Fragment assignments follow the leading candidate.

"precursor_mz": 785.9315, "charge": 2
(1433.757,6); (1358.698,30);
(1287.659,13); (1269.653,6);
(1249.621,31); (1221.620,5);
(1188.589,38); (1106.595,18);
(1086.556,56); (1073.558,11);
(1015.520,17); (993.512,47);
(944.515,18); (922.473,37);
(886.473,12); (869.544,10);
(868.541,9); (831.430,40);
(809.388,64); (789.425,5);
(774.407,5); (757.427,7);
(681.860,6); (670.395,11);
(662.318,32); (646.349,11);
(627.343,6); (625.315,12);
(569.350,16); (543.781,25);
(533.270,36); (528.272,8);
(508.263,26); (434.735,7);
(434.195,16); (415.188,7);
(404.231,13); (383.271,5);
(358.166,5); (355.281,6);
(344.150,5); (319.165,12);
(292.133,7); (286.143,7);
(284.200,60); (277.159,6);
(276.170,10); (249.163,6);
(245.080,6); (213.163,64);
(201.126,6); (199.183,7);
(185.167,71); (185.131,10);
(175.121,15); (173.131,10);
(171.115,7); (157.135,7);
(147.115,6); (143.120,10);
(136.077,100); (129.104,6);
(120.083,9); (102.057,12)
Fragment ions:
102.057	imm E
129.104	y1-H2O
147.115	y1
185.167	a2
213.163	b2
284.200	b3
286.143	AVD internal
319.165	y3
344.150	VDE internal
358.166	DEL internal
383.271	b4
415.188	AVDE internal
434.195	y4
627.343	b6
646.349	y6
774.407	y7
831.430	y8
944.515	y9
1073.558	y10
1188.589	y11
1269.653	y12-H2O
1287.659	y12
1358.698	y13
Top candidate: VIAVDELGQIVDGDK (prob. 0.99)
Modifications: none
Mass error: +14.9 ppm
Explained intensity: 38%
Backbone bonds with an ion: 11 of 14
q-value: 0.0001
Organism: Carnobacterium maltaromaticum
Precursor neutral mass: 1569.848 Da
Order taken from the database: V1-I2, I10-V11, G13-D14

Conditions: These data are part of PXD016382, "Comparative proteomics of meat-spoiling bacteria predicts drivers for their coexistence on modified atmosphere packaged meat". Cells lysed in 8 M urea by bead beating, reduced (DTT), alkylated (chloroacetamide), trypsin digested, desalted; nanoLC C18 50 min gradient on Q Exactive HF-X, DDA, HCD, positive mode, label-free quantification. Conditions of this sample: material: bacterial cells; medium: meat simulation medium; time: exponential growth phase. Digest: trypsin. The spectra come from Q Exactive HF-X, and fragmentation was by HCD.